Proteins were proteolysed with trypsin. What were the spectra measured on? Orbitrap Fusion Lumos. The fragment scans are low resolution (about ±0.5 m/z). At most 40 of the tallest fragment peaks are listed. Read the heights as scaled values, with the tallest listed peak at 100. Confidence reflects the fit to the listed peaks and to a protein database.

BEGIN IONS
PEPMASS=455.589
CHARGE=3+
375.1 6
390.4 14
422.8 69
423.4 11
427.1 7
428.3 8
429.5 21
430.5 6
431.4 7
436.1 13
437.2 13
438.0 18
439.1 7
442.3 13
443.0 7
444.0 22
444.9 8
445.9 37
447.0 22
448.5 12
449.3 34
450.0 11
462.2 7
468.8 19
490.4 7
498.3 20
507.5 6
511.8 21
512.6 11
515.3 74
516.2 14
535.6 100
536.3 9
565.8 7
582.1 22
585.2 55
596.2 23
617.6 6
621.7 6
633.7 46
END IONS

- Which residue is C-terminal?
  Arginine, i.e. R.

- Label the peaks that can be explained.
  449.3  y3 +HHR
535.6  y9++
585.2  y10++ +V
633.7  y11++ +P
422.8  y11+++
596.2  b11++
390.4  b8++ or y10+++

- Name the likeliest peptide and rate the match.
  VPVPLVSSHHHR (98%)

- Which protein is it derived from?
  J domain-containing protein (SELMODRAFT_165973, D8QY49), residues 420 to 431; the same sequence is also encoded elsewhere (other genes: 1).